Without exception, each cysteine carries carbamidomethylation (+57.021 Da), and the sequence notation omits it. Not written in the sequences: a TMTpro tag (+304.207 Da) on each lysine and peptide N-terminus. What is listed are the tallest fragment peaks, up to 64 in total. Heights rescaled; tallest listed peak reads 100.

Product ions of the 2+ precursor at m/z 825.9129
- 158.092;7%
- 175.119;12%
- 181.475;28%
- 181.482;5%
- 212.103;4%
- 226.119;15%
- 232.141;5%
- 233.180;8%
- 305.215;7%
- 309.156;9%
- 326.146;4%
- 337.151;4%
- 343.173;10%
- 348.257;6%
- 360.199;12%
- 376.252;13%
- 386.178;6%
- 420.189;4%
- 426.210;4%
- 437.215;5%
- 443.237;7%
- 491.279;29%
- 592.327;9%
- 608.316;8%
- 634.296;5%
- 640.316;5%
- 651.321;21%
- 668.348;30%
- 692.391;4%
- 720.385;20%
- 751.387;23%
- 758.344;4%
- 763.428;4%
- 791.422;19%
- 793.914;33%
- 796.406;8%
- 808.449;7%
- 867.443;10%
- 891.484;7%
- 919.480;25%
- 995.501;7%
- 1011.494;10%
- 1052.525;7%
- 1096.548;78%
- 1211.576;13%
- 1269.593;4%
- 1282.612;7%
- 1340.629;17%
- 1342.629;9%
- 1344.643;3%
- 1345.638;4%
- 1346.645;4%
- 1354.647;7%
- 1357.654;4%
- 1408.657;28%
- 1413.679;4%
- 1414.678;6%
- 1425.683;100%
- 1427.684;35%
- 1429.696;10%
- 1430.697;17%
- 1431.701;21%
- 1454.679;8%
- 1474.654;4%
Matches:
#1 ADTQAQPQM[+15.9949]QGR: very strong
Modified residues: oxidation on M9 | Chemical formula: C60[13C]7H112N20[15N]2O24S | Theoretical neutral mass: 1649.8116 Da | Error: -0.2 ppm | Cleavages seen: 9 of 11 | Protein match: Protein bassoon (Bsn, O88737) | Location: 3748-3759 | Taxon: Mus musculus | Observed mass: 1649.811 Da | Stretches of unproven order: P7-M9
Peak labels: 158.092 is y1-NH3 | 175.119 is y1 | 232.141 is y2 | 305.215 is tag ion | 343.173 is y3-NH3 | 348.257 is a1 | 360.199 is y3 | 376.252 is b1 | 443.237 is y4-CH4SO | 491.279 is b2 | 592.327 is b3 | 668.348 is y6-CH4SO | 692.391 is a4 | 720.385 is b4 | 763.428 is a5 | 791.422 is b5 | 793.914 is parent-CH4SO^2 | 796.406 is y7-CH4SO | 867.443 is y8-CH4SO | 891.484 is a6 | 919.480 is b6 | 995.501 is y9-CH4SO | 1096.548 is y10-CH4SO | 1211.576 is y11-CH4SO

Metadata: The study covers Homo sapiens and Mus musculus. The sample: run type: fraction series; material: hippocampus; tmt channels: wild type and Crbn knockout mice (4 each); fraction: 7. Proteins were cut into peptides with trypsin. The mass spectrometer used was Orbitrap Eclipse, with HCD as the fragmentation method.